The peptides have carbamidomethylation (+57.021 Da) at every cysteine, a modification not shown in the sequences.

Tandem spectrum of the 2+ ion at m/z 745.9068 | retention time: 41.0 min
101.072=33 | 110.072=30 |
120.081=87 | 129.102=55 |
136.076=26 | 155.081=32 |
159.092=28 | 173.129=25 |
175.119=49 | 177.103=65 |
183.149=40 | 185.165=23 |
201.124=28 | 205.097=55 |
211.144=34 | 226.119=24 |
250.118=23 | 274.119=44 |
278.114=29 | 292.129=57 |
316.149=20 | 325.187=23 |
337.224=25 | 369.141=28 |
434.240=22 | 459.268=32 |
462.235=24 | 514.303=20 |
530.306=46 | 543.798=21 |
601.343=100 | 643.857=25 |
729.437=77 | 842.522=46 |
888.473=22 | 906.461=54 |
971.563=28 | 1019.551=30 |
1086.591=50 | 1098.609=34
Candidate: GFSLDELKAAGINR (90%)
Formula: C65H107N19O21
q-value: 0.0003
Observed mass: 1489.799 Da
Order not shown by the fragments: G1-F2, G11-N13
Assigned peaks:
601.34  y6
120.08  imm F
729.44  y7
177.10  a2
292.13  b3
205.10  b2
1086.59  y10
175.12  y1
842.52  y8
530.31  y5
274.12  b3-H2O
459.27  y4
971.56  y9
201.12  int(SL)
173.13  int(SL-CO)
643.86  y12^2
543.80  y10^2
316.15  int(SLD)

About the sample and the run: Origin (species): Macrostomum lignano. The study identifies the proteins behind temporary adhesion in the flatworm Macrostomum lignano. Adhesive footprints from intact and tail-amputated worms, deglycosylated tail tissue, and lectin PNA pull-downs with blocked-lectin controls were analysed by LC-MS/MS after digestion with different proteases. Sample details: strain: DV1. Protease: trypsin. Measured on Q Exactive (HCD).